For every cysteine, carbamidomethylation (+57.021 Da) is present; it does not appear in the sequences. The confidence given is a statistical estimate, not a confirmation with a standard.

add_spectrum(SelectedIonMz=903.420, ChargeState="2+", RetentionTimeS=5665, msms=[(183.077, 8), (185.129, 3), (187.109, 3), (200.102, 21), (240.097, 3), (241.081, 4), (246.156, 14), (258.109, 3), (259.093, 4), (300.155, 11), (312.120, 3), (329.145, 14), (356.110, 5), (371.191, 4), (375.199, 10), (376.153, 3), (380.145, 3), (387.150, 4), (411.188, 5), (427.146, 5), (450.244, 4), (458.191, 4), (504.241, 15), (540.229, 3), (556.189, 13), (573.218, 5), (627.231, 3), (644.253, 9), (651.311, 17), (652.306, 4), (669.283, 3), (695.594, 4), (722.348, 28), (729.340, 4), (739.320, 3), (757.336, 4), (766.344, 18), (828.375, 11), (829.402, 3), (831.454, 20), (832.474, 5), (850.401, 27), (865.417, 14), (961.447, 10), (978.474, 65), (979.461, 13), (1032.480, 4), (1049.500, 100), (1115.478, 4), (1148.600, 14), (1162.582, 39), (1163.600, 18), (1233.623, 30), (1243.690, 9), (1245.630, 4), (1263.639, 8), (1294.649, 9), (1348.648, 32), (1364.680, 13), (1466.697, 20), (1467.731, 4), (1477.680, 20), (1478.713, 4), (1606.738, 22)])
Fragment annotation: 183.077 b2-17, 185.129 int. AL, 200.102 b2, 241.081 int. Q[Deamidated]E-18, 246.156 y2, 258.109 int. QQ[Deamidated], 259.093 int. Q[Deamidated]E, 300.155 int. DAL, 312.120 b3-17, 329.145 b3, 371.191 int. DALA, 375.199 y3, 387.150 int. QQ[Deamidated]E, 458.191 b4, 504.241 y4, 556.189 b5-17, 573.218 b5, 627.231 b6-17, 644.253 b6, 651.311 y5, 722.348 y6, 729.340 a7, 739.320 b7-18, 757.336 b7, 828.375 b8, 850.401 y7, 961.447 y8-17, 978.474 y8, 1032.480 y9-17, 1049.500 y9, 1162.582 y10, 1233.623 y11, 1348.648 y12, 1477.680 y13, 1606.738 y14
Candidate: AQQ[Deamidated]EDALAQQAFEEAR (high, 99%)
Intensity explained: 72%
Bond coverage: 13 of 15
Organism: Homo sapiens
Order taken from the database: A1-Q2, A15-R16

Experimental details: Origin (species): Homo sapiens. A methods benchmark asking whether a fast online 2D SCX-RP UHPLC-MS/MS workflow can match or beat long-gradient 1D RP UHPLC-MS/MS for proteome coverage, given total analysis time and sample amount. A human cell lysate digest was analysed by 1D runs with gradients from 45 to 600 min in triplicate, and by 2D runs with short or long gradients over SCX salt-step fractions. Peptides were produced with trypsin as the protease. Dissociation method: HCD.